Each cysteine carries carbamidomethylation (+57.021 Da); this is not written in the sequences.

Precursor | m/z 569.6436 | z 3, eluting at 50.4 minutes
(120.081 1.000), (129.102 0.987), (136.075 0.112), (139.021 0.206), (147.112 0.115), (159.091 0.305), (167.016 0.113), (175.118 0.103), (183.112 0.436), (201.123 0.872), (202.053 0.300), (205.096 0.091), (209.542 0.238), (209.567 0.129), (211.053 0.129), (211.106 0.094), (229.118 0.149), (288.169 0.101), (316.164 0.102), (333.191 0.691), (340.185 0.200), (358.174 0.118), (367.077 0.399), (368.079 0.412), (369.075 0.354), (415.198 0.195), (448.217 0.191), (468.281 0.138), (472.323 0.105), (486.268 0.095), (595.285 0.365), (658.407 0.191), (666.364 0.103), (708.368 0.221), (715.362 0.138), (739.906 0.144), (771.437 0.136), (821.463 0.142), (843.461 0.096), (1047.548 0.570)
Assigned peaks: 147.112 y1; 333.191 y2; 448.217 y3; 595.285 y4; 708.368 y5; 1047.548 y8; 666.364 y11++; 739.906 y12++; 229.118 b2; 129.102 y1-H2O; 316.164 y2-NH3; 211.106 b2-H2O; 358.174 b3-H2O; 415.198 b4-H2O; 201.123 a2; 205.096 int. FG; 340.185 int. PLE; 468.281 int. KPLE; 715.362 int. PLEIFD; 120.081 imm(F); 159.091 imm(W)
Top candidate: EVFGVKPLEIFDWK
Probability: 99%
Modified residues: none; Molecular formula: C84H123N17O21; Precursor error: +0.6 ppm; Measured neutral mass: 1705.909 Da; Stretches of unproven order: E1-V2, G4-K6, P7-E9

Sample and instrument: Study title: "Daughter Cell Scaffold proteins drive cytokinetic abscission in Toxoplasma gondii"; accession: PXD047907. Taxonomy: Toxoplasma gondii GT1. The protein sample was treated with trypsin for digestion. Acquisition was done on Q Exactive.